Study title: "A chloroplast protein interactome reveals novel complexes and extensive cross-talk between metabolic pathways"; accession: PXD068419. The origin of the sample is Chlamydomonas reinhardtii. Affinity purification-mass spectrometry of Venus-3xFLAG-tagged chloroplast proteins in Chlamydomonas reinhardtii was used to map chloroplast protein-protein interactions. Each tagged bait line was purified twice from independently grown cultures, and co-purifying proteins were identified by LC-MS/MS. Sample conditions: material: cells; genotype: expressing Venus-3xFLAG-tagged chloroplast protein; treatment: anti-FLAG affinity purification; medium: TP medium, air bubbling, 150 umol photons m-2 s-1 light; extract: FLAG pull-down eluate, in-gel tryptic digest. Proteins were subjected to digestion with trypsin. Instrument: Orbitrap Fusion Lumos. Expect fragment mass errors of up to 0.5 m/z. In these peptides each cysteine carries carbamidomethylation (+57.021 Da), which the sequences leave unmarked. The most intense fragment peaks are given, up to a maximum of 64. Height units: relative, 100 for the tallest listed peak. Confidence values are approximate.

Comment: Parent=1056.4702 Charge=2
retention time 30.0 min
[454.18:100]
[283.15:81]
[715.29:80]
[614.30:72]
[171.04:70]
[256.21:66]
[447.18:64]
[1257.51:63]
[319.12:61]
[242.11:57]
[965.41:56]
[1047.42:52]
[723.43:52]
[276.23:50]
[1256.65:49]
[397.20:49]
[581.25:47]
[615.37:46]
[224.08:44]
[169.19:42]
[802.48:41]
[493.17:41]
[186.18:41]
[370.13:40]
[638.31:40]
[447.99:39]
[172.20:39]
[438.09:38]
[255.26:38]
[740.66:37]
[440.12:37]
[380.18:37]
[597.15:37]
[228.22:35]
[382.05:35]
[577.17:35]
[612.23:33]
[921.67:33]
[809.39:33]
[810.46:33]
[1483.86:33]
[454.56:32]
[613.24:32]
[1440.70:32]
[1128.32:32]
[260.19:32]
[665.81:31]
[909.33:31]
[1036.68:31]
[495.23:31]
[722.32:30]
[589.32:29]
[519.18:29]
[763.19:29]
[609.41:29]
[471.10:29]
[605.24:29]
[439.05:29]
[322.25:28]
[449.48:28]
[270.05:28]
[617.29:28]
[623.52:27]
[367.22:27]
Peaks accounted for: 171.04 b2-H2O, 186.18 y2-H2O, 242.11 b3-H2O, 260.19 b3, 367.22 y3, 454.18 y4, 612.23 b7-NH3, 614.30 y5, 715.29 y6, 802.48 y7, 965.41 y8, 1047.42 parent-H2O 2+, 1128.32 y9, 1256.65 y11, 1483.86 y13
First choice: TSASPANNLAGYYSTCSYGK, 99%
Precursor error: -0.3 ppm
Backbone bonds with an ion: 10 of 19
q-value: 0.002
Order not shown by the fragments: T1-A3, S4-N7, N8-L9, A10-G11, Y18-K20